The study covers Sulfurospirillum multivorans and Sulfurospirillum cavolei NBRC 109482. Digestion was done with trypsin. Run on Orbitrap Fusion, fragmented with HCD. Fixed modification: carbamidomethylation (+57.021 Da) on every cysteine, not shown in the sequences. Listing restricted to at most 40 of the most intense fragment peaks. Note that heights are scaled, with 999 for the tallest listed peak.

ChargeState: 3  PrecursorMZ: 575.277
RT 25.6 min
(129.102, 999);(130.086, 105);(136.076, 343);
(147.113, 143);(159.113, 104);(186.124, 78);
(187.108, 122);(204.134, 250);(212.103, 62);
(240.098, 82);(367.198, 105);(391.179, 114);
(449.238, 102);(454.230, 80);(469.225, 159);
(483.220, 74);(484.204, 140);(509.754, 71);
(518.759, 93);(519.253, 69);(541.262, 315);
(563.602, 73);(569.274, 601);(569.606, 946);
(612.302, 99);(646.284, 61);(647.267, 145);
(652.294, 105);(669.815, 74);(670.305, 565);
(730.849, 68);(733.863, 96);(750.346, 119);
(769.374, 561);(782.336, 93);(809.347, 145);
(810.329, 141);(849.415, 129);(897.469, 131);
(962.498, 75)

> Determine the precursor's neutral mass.
Subtract 1.00728 from the m/z and multiply the result by 3: 1722.809 Da.

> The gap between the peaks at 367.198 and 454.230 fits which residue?
Between the peaks lies a gap of 87.032, matching serine (S), for which the residue mass is 87.032.

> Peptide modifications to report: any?
No modification to report.

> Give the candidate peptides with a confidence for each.
QEKDYYKVESSYGK
Conf.: 99%

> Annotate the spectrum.
y1 at 147.113, y2 at 204.134, y3 at 367.198, y4 at 454.230, y5 at 541.262, y6 at 670.305, y7 at 769.374, y8 at 897.469, y8++ at 449.238, y10++ at 612.302, y11++ at 669.815, y12++ at 733.863, y1-H2O at 129.102, y1-NH3 at 130.086, y2-H2O at 186.124, y2-NH3 at 187.108, y6-H2O at 652.294, b2-H2O at 240.098, b4-H2O at 483.220, b4-NH3 at 484.204, b5-H2O at 646.284, b5-NH3 at 647.267, b6-H2O at 809.347, b6-NH3 at 810.329, b7-H2O++ at 469.225, b8-H2O++ at 518.759, b8-NH3++ at 519.253, precursor-H2O+++ at 569.274, precursor-NH3+++ at 569.606, imm(Y) at 136.076

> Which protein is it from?
Heat shock protein Hsp20 (SMUL_0547, A0AA86AL32, Sulfurospirillum multivorans), residues 84 to 97.

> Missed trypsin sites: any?
2, namely after K3 and K7.

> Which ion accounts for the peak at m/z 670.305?
The ion at m/z 670.305 is y6, corresponding to the last 6 residues (ESSYGK), charge 1+.